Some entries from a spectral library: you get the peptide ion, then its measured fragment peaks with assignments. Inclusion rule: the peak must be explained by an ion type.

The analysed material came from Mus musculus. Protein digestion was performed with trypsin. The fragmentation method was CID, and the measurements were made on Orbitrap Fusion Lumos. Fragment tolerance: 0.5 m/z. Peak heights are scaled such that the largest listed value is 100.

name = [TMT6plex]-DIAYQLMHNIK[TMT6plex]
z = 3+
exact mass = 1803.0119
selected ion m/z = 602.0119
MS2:
346.65[7.89][b(4)++] 371.01[56.20][y(4)++] 376.29[59.23][y(1)] 377.31[15.14][y(1) isotope] 410.92[12.11][b(5)++] 436.25[6.48][y(5)++] 467.56[16.75][b(6)++] 489.38[41.16][y(2)] 490.39[16.50][y(2) isotope] 529.36[24.69][b(3)]
530.32[10.28][b(3) isotope] 586.41[14.49][y(3)-NH3] 658.83[100.00][b(9)++] 692.31[9.96][b(4)] 715.32[42.21][b(10)++] 740.34[34.89][y(4)] 741.47[20.09][y(4) isotope] 820.32[23.78][b(5)] 871.37[6.17][y(5)] 933.51[22.85][b(6)]
1064.54[23.77][b(7)]
END
Confidence: confident

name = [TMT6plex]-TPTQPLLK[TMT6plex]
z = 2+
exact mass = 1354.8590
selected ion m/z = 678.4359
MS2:
303.32[8.53][a(1)] 331.29[29.88][b(1)] 376.30[25.27][y(1)] 428.33[16.17][b(2)] 513.50[6.71][y(7)++] 639.41[7.08][b(4)-H2O] 669.55[68.80][p-H2O++] 699.41[54.10][y(4)] 700.34[11.88][y(4) isotope] 928.42[17.40][y(6)]
980.51[15.44][b(7)] 1025.60[100.00][y(7)]
END
Confidence: fairly confident

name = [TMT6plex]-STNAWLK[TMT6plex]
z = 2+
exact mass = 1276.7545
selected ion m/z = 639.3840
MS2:
317.30[7.48][b(1)] 376.33[28.82][y(1)] 489.36[25.88][y(2)] 532.32[19.90][b(3)] 575.45[7.01][a(4)] 603.25[16.97][b(4)] 630.65[100.00][p-H2O++] 675.37[12.50][y(3)] 789.39[17.38][b(5)] 860.35[6.70][y(5)]
902.35[17.90][b(6)] 961.65[15.50][y(6)]
END
Confidence: confident